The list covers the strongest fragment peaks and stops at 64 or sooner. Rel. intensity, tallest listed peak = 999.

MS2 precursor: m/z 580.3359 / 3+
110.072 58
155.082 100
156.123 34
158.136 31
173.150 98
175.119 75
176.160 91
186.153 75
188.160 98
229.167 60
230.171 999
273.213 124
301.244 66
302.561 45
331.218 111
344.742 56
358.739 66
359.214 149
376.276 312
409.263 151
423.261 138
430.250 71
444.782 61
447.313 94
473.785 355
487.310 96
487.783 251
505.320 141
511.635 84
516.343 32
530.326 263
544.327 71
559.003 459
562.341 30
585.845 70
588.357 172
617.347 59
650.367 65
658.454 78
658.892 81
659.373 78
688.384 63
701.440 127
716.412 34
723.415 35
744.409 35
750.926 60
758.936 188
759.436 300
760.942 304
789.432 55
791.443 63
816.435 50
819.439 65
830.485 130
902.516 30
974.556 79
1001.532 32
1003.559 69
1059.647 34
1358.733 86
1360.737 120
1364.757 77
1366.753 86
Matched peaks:
376.276: y1 +K[TMT6plex]
505.320: y2 +E
359.214: b1 +[TMT6plex]-E
358.739: b2++ +K[TMT6plex]
423.261: b3++ +E
974.556: b4 +E
487.783: b4++
544.327: b5++ +L
487.310: y2-H2O
588.357: y3-CH4SO
701.440: y4-CH4SO
830.485: y5-CH4SO
331.218: a1
559.003: precursor-CH4SO+++
230.171: whole tag
Peptide call: [TMT6plex]-EK[TMT6plex]EELM[Oxidation]EK[TMT6plex]
Estimated probability: 0.99
Modified residues: a TMT 6/10/11-plex tag on the N-terminus, a TMT 6/10/11-plex tag on K2, oxidation on M6 and a TMT 6/10/11-plex tag on K8
Formula: C67[13C]12H134N13[15N]3O24S
Calculated monoisotopic mass: 1737.9791 Da
Intensity explained: 43%
Bonds covered: 7 of 7
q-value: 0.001
Protein: Moesin (Msn, P26041)
Residues: 343-350
Taxon: Mus musculus
Residues the ladder does not order: none

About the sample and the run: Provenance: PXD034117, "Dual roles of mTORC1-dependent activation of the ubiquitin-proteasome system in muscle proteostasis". The material is from Mus musculus. Experimental condition: material: skeletal muscle. Proteolysis was carried out with trypsin. Which instrument? Q Exactive HF.